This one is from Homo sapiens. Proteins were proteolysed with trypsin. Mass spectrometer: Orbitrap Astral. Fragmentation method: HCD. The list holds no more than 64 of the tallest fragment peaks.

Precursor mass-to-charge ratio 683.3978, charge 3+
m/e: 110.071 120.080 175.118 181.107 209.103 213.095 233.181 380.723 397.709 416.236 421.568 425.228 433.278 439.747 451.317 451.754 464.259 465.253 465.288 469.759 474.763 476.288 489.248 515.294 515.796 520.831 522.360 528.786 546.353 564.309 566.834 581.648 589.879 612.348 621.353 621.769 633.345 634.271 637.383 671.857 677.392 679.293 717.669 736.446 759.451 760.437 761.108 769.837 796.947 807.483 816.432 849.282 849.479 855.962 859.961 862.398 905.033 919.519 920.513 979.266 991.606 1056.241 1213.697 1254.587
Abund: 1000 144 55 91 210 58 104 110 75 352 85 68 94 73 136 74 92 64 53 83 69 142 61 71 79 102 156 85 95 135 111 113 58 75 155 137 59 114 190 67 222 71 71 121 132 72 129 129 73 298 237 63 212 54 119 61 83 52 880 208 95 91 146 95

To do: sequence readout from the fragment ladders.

Charge 3+ and m/z 683.3978 put the neutral mass of the precursor at 2047.172 Da.

The y series goes from the C-terminus, and its starting value is water plus a proton (19.018):
y1 451.317: +432.299 = K(+304.21)
y2 522.360: +71.043 = A
y3 637.383: +115.023 = D
y4 736.446: +99.063 = V
y5 807.483: +71.037 = A
y7 991.606: +184.123 = a mass that would fit A + L/I
Remaining mass between the last y ion and MH+: 1056.57 = an unassigned stretch

b ions, from the N-terminus, starting at a proton (1.007):
b1 433.278: +432.271 = Q with the terminal +304.21
b2 564.309: +131.031 = M
b3 677.392: +113.083 = L/I
b5 849.479: +172.087 = a mass that would fit A + T
b6 920.513: +71.034 = A

The complement of y 991.606 lies 137.07 from b 920.513: H

So far the sequence reads [TMTpro]-QML[172.087 Da]AH[184.123 Da]AVDAK[TMTpro], with masses in place of the unread parts. Leu and Ile weigh the same, so both are written L.

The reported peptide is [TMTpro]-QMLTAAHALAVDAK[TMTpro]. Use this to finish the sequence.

TA accounts for the 172.087 gap (calc. 172.085).
AL accounts for the 184.123 gap (calc. 184.121).
The whole peptide comes to 2047.175 Da, against 2047.172 measured.

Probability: 99%
Peak labels:
- immonium H, 110.071
- internal AH-CO, 181.107
- internal AH, 209.103
- b1, 433.278
- y1, 451.317
- y2, 522.360
- b2, 564.309
- b9-H2O++, 612.348
- b9++, 621.353
- y3, 637.383
- b3, 677.392
- y4, 736.446
- b4-H2O, 760.437
- y5, 807.483
- b5, 849.479
- b6, 920.513
- y7, 991.606